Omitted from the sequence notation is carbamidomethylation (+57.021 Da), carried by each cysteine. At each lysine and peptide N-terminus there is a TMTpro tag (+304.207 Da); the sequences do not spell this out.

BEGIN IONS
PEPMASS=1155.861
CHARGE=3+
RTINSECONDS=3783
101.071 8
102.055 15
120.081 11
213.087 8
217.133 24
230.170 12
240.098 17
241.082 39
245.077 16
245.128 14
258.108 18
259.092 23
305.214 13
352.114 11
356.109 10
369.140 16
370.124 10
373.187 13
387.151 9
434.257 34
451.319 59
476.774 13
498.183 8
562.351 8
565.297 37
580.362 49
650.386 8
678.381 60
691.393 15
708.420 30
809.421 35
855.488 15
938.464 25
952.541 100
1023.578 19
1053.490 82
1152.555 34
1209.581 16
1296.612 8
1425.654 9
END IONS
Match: EMLMEDVGSEEEQEEEDEAPFQEK [confident, 99%]
Monoisotopic mass: 3464.5620 Da
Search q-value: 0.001
Protein match: Nuclear ubiquitous casein and cyclin-dependent kinase substrate 1 (NUCKS1, Q9H1E3)
Location: 105-128
Taxon: Homo sapiens
Peak identities:
- immonium Q, 101.071
- immonium E, 102.055
- immonium F, 120.081
- internal PF-CO, 217.133
- internal EQ-H2O, 240.098
- internal EE-H2O, 241.082
- internal ED, 245.077
- internal PF, 245.128
- internal EQ, 258.108
- internal EE, 259.092
- intact tag, 305.214
- internal EEQ-H2O, 369.140
- internal PFQ, 373.187
- internal EEQ, 387.151
- b1, 434.257
- y1, 451.319
- y5++, 476.774
- y2-H2O, 562.351
- b2, 565.297
- y2, 580.362
- a3, 650.386
- b3, 678.381
- y3-NH3, 691.393
- y3, 708.420
- b4, 809.421
- y4, 855.488
- b5, 938.464
- y5, 952.541
- y6, 1023.578
- b6, 1053.490
- b7, 1152.555
- b8, 1209.581
- b9, 1296.612
- b10, 1425.654

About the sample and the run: The sample derives from Homo sapiens. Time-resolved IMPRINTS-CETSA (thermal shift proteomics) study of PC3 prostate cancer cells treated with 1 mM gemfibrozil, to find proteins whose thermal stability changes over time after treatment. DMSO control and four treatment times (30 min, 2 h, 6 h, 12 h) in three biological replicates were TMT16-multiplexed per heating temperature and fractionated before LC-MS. PC3 cells treated with gemfibrozil or DMSO, heat-challenged at several temperatures, soluble proteins digested, TMT16 labelled and pooled per temperature, fractionated offline, analysed on a Q Exactive. Digested with trypsin. MS2 spectra: HCD, acquired on Q Exactive.